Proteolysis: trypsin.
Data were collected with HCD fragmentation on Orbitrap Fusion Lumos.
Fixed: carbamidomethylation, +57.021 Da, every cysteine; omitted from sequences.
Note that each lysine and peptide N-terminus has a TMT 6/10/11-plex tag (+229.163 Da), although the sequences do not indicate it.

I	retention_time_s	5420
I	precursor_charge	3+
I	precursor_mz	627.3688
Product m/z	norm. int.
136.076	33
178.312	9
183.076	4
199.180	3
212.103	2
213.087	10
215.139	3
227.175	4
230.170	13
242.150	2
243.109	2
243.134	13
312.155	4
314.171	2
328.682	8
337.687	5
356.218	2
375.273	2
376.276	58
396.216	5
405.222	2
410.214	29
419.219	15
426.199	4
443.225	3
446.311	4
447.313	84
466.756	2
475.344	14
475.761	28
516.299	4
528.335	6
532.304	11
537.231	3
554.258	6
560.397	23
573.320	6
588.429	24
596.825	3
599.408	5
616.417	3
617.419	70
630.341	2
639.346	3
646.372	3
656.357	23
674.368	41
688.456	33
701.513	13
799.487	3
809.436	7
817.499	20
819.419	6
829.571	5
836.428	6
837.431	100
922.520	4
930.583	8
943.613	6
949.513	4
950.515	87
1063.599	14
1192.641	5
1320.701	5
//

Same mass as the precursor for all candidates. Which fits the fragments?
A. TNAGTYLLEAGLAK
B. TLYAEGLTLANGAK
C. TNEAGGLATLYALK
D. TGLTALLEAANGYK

Option: A; peptide: TNAGTYLLEAGLAK. Ion types: b and y; matched: 15 for A, 2 for B, 3 for C and 1 for D.

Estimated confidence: high
Fragment assignments:
b6: 837.431
b7: 950.515
y2: 447.313
y4: 617.419
y1: 376.276
b5: 674.368
imm. Y: 136.076
y5: 688.456
y3: 560.397
b5-H2O: 656.357
y6: 817.499
b8: 1063.599
intact tag: 230.170
int. LE: 243.134
y7: 930.583
a6: 809.436
b6-H2O: 819.419
b4: 573.320
y4-H2O: 599.408
b9: 1192.641
b11: 1320.701
a7: 922.520
int. LL: 227.175
b3: 516.299
y6-H2O: 799.487
int. LE-CO: 215.139
a5: 646.372
int. LL-CO: 199.180
int. NAG: 243.109
int. LLE: 356.218
int. AGL: 242.150
int. LEA: 314.171